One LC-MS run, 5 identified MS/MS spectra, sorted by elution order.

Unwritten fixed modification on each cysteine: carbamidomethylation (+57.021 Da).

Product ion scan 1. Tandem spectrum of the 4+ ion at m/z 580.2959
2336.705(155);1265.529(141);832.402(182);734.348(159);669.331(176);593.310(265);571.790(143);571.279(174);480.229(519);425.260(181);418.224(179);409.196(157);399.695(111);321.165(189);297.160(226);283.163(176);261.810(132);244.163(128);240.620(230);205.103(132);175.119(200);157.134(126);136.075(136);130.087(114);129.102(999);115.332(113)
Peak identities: y1 = 175.119 | y3 = 425.260 | b3 = 409.196 | b3++ = 205.103 | b4 = 480.229 | b4++ = 240.620 | b5 = 593.310 | b5++ = 297.160 | b7++ = 418.224 | y11-NH3++ = 669.331
Ranking:
#1 RDHALLEEQSKQQSNEHLR | high, 90%

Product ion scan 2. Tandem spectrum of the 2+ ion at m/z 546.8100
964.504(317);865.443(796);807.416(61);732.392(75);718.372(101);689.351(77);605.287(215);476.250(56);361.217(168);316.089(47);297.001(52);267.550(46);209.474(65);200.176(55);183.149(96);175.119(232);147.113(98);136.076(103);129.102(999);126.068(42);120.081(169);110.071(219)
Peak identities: y1 = 175.119 | y3 = 361.217 | y4 = 476.250 | y5 = 605.287 | y6 = 718.372 | y7 = 865.443 | y8 = 964.504 | b6 = 732.392 | a2 = 200.176 | imm. F = 120.081
Ranking:
#1 KVFIEDVSR | high, 90%

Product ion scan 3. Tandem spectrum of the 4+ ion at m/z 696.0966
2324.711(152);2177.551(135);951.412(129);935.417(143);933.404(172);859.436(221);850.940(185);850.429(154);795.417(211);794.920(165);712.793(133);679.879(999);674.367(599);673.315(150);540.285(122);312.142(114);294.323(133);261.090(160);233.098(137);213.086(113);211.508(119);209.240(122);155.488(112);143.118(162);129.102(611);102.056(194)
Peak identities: y6 = 674.367 | y12++ = 679.879 | y14++ = 794.920 | y15++ = 859.436 | b2 = 261.090 | b9 = 951.412 | y1-H2O = 129.102 | y15-H2O++ = 850.429 | y15-NH3++ = 850.940 | b9-H2O = 933.404 | a2 = 233.098 | imm. E = 102.056 | y14++ M+1 = 795.417
Ranking:
#1 METKTESSGIETEPTVHHLPLSTEK | high, 90%

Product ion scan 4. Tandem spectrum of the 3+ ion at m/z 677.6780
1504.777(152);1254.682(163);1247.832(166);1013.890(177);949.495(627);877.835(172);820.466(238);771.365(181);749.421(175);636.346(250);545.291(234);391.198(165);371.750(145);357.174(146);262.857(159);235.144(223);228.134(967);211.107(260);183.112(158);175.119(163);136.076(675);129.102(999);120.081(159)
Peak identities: y1 = 175.119 | y5 = 636.346 | y7 = 820.466 | b2 = 228.134 | b3 = 391.198 | b2-NH3 = 211.107 | imm. Y = 136.076
Ranking:
#1 LNYVEGDYKEALNIYAR | high, 90%

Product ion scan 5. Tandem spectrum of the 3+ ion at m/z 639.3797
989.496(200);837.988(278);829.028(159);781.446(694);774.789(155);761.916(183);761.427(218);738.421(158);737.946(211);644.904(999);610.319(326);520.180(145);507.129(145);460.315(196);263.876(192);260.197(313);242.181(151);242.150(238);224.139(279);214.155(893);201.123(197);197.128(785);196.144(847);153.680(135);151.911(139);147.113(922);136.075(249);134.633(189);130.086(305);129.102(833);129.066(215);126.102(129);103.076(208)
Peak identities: y1 = 147.113 | y2 = 260.197 | y4 = 460.315 | y11++ = 644.904 | y14++ = 781.446 | y15++ = 837.988 | b2 = 242.150 | y1-H2O = 129.102 | y1-NH3 = 130.086 | b2-H2O = 224.139 | b6-H2O = 610.319 | a2 = 214.155 | internal PV = 197.128 | internal LS = 201.123 | imm. Y = 136.075
Ranking:
#1 QILSADLRSPVYLTVLK | high, 90%

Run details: Sample: Homo sapiens. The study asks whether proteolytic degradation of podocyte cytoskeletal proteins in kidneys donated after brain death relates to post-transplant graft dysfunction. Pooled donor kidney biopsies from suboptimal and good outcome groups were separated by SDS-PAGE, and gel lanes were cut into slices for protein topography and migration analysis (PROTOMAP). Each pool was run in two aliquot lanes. The sample: run type: fraction series; material: kidney cortex biopsy, pooled; fraction: gel slice 08. The proteins underwent trypsin digestion. MS instrument: Q Exactive HF.